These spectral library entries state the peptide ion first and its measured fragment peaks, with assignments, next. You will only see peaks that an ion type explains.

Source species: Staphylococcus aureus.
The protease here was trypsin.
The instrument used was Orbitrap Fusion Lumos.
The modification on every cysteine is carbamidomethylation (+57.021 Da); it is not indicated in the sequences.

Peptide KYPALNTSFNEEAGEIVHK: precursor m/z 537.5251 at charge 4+
120.080 25 imm F
129.102 32 y1-H2O
147.113 7 y1
169.097 8 internal-PA
216.097 13 internal-NT
244.093 13 internal-NE
258.107 9 internal-EAG
262.118 13 internal-FN
266.161 18 y2-H2O
282.182 25 internal-PAL
284.171 60 y2
332.163 11 internal-YPA
344.195 10 b6²⁺
383.238 13 y3
460.256 64 b4
496.327 25 y4
573.344 32 b5
670.360 15 b6-NH3
682.388 100 y6
753.426 98 y7
882.468 46 y8
1011.512 40 y9
ID confidence: 99%

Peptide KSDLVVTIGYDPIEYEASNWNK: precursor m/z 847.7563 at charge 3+
129.101 14 y1-H2O
136.075 30 imm Y
147.112 9 y1
183.149 31 internal-PI-CO
211.143 22 internal-PI
261.155 13 y2
293.114 12 internal-EY
340.184 15 internal-PIE
447.234 12 y3
543.313 27 b5
642.382 43 b6
648.309 33 y5
719.350 46 y6
725.418 14 b7-H2O
743.426 18 b7
1011.447 49 y8
1140.491 85 y9
1191.619 100 b11
1350.622 51 y11
ID confidence: 99%

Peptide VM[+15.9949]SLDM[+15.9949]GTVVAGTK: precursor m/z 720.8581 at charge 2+
247.111 56 b2
305.181 33 y3
376.220 57 y4
475.290 37 y5
732.420 38 y8
879.473 25 y9
930.489 56 y10-CH4SO
994.484 57 y10
1130.600 70 y12-CH4SO
1194.606 100 y12
ID confidence: 99%